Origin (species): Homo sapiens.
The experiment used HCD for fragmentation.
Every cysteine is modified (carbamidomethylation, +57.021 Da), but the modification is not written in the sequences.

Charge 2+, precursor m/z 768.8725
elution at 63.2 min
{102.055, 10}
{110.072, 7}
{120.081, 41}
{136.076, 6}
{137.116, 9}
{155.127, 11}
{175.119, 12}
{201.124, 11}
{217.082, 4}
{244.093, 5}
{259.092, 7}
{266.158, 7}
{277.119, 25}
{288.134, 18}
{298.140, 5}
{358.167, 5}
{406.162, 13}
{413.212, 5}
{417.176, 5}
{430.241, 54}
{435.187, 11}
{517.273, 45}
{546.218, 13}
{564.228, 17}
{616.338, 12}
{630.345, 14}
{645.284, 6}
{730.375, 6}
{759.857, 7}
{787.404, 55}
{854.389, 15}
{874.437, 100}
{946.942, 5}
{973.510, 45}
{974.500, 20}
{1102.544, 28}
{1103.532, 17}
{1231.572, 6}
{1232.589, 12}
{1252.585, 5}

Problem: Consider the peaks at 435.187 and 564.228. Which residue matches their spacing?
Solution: The separation is 129.041, consistent with glutamate (E) at residue mass 129.043.

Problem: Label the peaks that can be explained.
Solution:
874.437 y9
787.404 y8
430.241 y4
973.510 y10
517.273 y5
120.081 imm(F)
1102.544 y11
277.119 FE internal
288.134 b3-18
564.228 b5
406.162 FEE internal
546.218 b5-18
616.338 y6
175.119 y1
435.187 b4
102.055 imm(E)
259.092 EE internal
759.857 p-18^2
645.284 b6-18
1231.572 y12
730.375 y7
417.176 b4-18
413.212 y4-17

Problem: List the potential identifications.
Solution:
1. GTFEEVSGNVSPGTR (99%)